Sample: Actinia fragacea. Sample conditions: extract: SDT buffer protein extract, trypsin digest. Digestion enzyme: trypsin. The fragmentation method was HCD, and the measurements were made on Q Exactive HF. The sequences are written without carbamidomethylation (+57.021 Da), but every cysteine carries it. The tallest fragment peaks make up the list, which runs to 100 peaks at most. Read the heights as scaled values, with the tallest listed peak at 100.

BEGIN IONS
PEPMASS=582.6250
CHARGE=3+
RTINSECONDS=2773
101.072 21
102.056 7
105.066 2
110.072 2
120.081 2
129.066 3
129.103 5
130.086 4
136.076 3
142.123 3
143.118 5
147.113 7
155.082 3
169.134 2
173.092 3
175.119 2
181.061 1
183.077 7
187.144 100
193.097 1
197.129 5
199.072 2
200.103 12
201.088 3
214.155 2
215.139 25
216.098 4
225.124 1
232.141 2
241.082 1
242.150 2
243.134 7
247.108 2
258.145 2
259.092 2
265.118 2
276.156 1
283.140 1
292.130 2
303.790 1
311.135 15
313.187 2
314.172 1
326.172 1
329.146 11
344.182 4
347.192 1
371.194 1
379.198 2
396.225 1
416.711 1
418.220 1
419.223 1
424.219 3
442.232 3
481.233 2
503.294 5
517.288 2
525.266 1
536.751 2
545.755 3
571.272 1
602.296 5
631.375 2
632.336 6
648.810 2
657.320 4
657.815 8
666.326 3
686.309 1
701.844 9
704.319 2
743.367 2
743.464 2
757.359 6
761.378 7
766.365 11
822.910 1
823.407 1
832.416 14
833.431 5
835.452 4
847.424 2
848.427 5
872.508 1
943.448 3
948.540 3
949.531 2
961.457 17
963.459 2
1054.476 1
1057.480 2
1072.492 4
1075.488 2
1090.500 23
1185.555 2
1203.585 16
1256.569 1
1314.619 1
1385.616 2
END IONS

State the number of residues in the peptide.
Its length is 15 residues.

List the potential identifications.
#1 TLEAQLEEAEERAEK, probability 0.99

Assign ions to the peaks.
101.072 is Q immonium; 102.056 is E immonium; 129.103 is y1-H2O; 130.086 is y1-NH3; 147.113 is y1; 173.092 is int EA-CO; 183.077 is int EA-H2O; 187.144 is a2; 197.129 is b2-H2O; 200.103 is int AQ; 201.088 is int EA; 214.155 is int QL-CO; 215.139 is b2; 225.124 is int LE-H2O; 241.082 is int EE-H2O; 242.150 is int QL; 243.134 is int LE; 258.145 is y2-H2O; 259.092 is int EE; 276.156 is y2; 311.135 is int EAQ-H2O; 313.187 is int AQL; 314.172 is int LEA; 326.172 is b3-H2O; 329.146 is int EAQ; 344.182 is b3; 347.192 is y3; 371.194 is int QLE; 416.711 is y7^2; 442.232 is int LEAQ; 481.233 is y8^2; 503.294 is y4; 525.266 is b5-H2O; 536.751 is y9-H2O^2; 545.755 is y9^2; 602.296 is y10^2; 632.336 is y5; 657.320 is y11-H2O^2; 657.815 is y11-NH3^2; 666.326 is y11^2; 701.844 is y12^2; 743.367 is y6-H2O; 757.359 is y13-H2O^2; 761.378 is y6; 766.365 is y13^2; 822.910 is y14^2; 823.407 is y14^2 iso1; 832.416 is y7; 943.448 is y8-H2O; 961.457 is y8; 1072.492 is y9-H2O; 1090.500 is y9; 1203.585 is y10; 1314.619 is y11-NH3

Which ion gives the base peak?
It is a2 at m/z 187.144: the first 2 residues (TL), charge 1+, minus CO.